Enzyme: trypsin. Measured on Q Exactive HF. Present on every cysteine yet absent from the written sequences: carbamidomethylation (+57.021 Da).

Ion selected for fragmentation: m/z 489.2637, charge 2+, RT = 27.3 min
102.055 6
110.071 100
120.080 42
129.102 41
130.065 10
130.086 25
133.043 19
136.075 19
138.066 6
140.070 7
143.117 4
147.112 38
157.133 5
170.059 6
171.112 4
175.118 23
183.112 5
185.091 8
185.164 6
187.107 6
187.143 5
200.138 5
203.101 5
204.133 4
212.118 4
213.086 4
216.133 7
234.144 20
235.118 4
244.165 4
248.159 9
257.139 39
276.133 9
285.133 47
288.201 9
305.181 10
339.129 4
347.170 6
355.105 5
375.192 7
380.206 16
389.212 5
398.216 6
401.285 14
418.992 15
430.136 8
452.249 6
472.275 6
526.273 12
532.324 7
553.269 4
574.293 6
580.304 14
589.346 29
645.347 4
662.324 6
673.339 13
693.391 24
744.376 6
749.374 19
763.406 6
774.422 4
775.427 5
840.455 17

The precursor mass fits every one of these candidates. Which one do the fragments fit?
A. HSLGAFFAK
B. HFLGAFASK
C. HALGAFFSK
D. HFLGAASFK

Best fit: B

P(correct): 0.99
Peaks accounted for: y(1) 147.112, y(2) 234.144, y(3) 305.181, y(4) 452.249, y(6) 580.304, y(7) 693.391, y(8) 840.455, b(2) 285.133, b(3) 398.216, b(5) 526.273, b(6) 673.339, b(7) 744.376, y(1)-H2O 129.102, y(1)-NH3 130.086, y(2)-H2O 216.133, b(3)-H2O 380.206, a(2) 257.139, a(6) 645.347, int(LG-CO) 143.117, int(LG) 171.112, int(GAF) 276.133, int(GAFA) 347.170, immonium H 110.071, immonium F 120.080